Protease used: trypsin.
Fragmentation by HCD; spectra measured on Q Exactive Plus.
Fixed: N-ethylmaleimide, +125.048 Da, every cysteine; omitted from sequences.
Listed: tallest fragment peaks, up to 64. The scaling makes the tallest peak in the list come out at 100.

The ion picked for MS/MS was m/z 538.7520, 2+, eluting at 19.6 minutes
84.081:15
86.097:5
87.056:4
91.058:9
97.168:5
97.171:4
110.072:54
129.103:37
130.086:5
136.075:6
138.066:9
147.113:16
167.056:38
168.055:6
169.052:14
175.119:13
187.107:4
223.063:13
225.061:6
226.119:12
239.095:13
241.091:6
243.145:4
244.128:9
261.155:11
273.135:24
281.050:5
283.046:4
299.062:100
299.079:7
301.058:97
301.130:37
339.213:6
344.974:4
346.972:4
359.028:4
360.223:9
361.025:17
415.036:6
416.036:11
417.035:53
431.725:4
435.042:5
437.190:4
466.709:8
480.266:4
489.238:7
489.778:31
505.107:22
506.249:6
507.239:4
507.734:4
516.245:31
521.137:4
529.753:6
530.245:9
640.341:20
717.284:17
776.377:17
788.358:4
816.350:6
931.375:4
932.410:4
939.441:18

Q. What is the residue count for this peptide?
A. It contains 9 residues.

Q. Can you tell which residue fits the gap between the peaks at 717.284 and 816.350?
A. The two peaks differ by 99.066; this matches valine (V), residue mass 99.068.

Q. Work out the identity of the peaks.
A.
Imm-K-NH3	84.081
Imm-N	87.056
Imm-H	110.072
y1-H2O	129.103
y1-NH3	130.086
Imm-Y	136.075
y1	147.113
y2-H2O	243.145
y2-NH3	244.128
y2	261.155
a2	273.135
b2	301.130
y3	360.223
p-H2O^2+	529.753
p-NH3^2+	530.245
b6	717.284
y7	776.377
a7	788.358
b7	816.350
y8	939.441

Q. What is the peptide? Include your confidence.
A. HYAETDVNK 99%

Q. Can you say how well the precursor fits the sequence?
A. The calculated m/z comes out at 538.7540, for an error of -3.7 ppm.

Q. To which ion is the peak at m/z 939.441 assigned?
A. At m/z 939.441: y8, corresponding to the last 8 residues (YAETDVNK), charge 1+.

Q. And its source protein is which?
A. Precocious dissociation of sisters 5, isoform A (pds5, A1Z8S6), residues 983 to 991.